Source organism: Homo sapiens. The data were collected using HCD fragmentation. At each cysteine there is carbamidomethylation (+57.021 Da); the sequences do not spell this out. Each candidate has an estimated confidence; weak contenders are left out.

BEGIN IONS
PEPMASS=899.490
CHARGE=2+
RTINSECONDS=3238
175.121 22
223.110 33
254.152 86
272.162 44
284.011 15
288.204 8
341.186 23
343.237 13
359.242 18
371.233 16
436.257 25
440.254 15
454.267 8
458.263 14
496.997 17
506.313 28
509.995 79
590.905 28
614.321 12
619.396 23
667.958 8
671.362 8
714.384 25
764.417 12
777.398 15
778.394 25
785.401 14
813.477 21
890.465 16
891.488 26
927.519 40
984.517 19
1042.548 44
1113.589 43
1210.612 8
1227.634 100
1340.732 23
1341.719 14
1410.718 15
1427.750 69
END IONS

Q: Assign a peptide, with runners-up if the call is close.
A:
1. ASLVSINADNGHLFALR (99%)

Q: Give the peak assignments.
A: 175.121 is y1, 254.152 is b3-H2O, 272.162 is b3, 288.204 is y2, 343.237 is a4, 359.242 is y3, 371.233 is b4, 440.254 is b5-H2O, 458.263 is b5, 506.313 is y4, 614.321 is y11++, 619.396 is y5, 714.384 is y13++, 813.477 is y7, 927.519 is y8, 1042.548 is y9, 1113.589 is y10, 1210.612 is y11-NH3, 1227.634 is y11, 1340.732 is y12, 1410.718 is y13-NH3, 1427.750 is y13

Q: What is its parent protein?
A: Protocadherin beta-16 (PCDHB16, Q9NRJ7), residues 501 to 517; number of other genes with the same peptide: 7.